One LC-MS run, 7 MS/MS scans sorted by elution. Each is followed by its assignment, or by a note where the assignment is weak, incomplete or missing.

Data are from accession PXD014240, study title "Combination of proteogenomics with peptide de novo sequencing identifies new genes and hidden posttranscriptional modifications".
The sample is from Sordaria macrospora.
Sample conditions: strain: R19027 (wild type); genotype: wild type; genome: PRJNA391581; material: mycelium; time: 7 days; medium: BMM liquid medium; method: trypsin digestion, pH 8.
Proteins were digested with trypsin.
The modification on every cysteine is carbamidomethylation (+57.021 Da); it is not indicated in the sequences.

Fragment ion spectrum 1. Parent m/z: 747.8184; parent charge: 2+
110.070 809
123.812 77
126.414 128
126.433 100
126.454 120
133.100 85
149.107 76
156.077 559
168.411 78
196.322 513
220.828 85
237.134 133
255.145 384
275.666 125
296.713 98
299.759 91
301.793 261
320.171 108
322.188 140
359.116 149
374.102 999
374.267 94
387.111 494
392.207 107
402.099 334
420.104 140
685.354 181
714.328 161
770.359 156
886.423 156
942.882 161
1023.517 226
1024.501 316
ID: none found
Precursor neutral mass: 1493.622 Da

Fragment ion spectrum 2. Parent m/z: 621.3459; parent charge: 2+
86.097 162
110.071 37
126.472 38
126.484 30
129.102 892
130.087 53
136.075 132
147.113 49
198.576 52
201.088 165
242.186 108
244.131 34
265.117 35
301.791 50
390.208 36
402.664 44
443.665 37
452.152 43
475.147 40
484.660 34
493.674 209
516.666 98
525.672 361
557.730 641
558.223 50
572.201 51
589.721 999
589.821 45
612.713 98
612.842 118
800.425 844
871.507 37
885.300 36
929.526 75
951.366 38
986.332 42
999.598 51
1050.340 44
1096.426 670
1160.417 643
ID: none found
Precursor neutral mass: 1240.677 Da

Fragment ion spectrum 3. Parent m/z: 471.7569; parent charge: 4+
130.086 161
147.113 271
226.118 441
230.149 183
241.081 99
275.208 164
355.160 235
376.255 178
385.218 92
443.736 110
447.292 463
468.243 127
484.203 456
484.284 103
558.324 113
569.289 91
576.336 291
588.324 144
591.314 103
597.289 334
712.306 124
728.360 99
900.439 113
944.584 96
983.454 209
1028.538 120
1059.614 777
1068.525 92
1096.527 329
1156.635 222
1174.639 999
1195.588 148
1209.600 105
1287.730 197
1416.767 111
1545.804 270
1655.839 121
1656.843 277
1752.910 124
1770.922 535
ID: unassigned
Precursor neutral mass: 1882.998 Da

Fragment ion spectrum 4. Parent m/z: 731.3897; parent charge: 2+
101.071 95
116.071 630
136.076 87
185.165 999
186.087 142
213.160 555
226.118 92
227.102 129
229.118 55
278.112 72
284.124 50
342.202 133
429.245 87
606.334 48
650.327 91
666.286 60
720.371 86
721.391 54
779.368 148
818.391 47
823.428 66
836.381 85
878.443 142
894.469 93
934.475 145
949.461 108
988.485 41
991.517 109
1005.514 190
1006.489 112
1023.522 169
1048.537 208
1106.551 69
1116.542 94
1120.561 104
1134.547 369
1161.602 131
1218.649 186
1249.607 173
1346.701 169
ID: none found
Precursor neutral mass: 1460.765 Da

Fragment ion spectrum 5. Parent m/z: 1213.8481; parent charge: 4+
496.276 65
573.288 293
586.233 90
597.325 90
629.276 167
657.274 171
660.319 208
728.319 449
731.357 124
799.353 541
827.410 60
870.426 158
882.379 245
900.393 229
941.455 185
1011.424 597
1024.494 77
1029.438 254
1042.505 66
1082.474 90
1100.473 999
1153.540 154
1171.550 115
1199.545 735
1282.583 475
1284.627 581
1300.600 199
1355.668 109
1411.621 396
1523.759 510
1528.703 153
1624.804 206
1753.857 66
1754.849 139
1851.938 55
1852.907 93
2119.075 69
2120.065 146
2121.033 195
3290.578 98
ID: no confident match
Precursor neutral mass: 4851.363 Da

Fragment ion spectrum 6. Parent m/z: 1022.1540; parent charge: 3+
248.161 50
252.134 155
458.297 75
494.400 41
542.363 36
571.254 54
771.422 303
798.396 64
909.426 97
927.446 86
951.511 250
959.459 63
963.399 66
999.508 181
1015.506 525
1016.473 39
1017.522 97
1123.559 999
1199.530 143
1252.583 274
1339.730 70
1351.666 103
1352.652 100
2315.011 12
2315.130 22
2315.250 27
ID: none found
Precursor neutral mass: 3063.440 Da

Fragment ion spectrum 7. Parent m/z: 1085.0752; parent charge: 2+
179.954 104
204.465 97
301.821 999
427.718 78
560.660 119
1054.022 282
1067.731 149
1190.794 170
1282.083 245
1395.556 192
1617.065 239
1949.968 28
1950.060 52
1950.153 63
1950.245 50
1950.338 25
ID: none found
Precursor neutral mass: 2168.136 Da